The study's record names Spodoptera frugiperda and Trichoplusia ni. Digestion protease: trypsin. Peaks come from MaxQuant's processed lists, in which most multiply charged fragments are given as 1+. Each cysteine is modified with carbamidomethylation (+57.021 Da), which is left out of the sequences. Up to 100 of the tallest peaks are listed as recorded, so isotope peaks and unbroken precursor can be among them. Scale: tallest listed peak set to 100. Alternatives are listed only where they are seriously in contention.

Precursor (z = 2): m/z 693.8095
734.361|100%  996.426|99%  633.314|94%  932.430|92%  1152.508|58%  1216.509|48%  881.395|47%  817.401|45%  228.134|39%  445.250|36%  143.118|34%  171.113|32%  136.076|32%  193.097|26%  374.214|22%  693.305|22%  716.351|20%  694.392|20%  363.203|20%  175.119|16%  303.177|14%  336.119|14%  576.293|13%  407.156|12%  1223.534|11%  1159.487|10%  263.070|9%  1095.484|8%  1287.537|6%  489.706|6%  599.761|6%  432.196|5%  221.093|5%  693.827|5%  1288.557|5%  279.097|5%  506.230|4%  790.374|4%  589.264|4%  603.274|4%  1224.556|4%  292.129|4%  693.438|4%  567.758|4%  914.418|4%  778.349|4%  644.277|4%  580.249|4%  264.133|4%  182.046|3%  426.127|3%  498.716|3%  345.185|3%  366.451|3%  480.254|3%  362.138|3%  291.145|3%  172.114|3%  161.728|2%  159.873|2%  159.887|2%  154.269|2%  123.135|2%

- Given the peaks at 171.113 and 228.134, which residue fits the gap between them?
  Taking the difference yields 57.021, in agreement with glycine (G), residue mass 57.021.

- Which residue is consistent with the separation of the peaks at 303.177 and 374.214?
  The two peaks differ by 71.037; this matches alanine (A), residue mass 71.037.

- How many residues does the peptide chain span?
  The peptide is 13 residues long.

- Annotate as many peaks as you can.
  136.076 -> imm(Y), 143.118 -> a2, 171.113 -> b2, 172.114 -> b2 13C, 175.119 -> y1, 193.097 -> internal GY-CO, 221.093 -> internal GY, 228.134 -> b3, 263.070 -> internal DM[Oxidation], 279.097 -> internal YD, 292.129 -> internal AGY, 303.177 -> y2, 336.119 -> internal GYD, 374.214 -> y3, 407.156 -> internal AGYD, 432.196 -> y8-H2O^2+, 445.250 -> y4, 489.706 -> y9-H2O^2+, 498.716 -> y9^2+, 506.230 -> b5, 576.293 -> y5, 580.249 -> y10^2+, 589.264 -> b6-CH4SO, 633.314 -> y6, 644.277 -> y12^2+, 716.351 -> y7-H2O, 734.361 -> y7, 817.401 -> y8-CH4SO, 881.395 -> y8, 932.430 -> y9-CH4SO, 996.426 -> y9, 1095.484 -> y10-CH4SO, 1152.508 -> y11-CH4SO, 1159.487 -> y10, 1216.509 -> y11, 1287.537 -> y12

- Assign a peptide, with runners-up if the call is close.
  VAGYDM[Oxidation]TGMAAQR
Match confidence: high
Close rivals: none

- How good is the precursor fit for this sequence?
  The computed m/z is 693.8107; the error is therefore -1.7 ppm.

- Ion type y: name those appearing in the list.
  y1, y2, y3, y4, y5, y6, y7, y8, y9, y10, y11 and y12.